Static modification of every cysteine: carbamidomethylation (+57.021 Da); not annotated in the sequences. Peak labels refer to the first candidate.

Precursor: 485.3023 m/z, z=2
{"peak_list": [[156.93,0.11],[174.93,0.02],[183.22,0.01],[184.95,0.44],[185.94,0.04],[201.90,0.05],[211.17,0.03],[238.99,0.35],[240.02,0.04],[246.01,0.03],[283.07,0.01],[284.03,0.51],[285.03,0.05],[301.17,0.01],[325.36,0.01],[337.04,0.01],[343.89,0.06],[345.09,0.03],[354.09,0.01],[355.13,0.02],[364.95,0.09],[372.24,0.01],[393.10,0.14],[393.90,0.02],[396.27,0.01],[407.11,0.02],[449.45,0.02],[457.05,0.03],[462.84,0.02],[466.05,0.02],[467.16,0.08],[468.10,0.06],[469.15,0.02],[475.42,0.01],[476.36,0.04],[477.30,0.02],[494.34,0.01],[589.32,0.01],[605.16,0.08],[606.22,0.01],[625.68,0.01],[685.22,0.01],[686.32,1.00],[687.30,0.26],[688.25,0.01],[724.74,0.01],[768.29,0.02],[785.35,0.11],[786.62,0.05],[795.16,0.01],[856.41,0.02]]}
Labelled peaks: 174.93 y1 +R, 246.01 y2 +A, 345.09 y3 +V, 238.99 y4^2+ +M, 686.32 y6 +PL, 785.35 y7 +V, 393.10 y7^2+, 856.41 y8 +A, 184.95 b2 +IA, 284.03 b3 +V, 768.29 y7-NH3, 156.93 a2 or y1-H2O, 687.30 y6 iso1
Assignment: IAVPLMVAR
Confidence in the match: high
Could also be: nothing close
Formula: C44H80N12O10S
Share of listed intensity explained: 74%
Residues whose order the peaks leave open: P4-L5

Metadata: Sample source (organism): Escherichia coli. Recorded for this sample: material: cells. Peptides were produced with trypsin as the protease. Instrument used: LTQ Orbitrap Elite. Fragmentation used: CID. Fragment masses are of low resolution, good to about 0.5 m/z.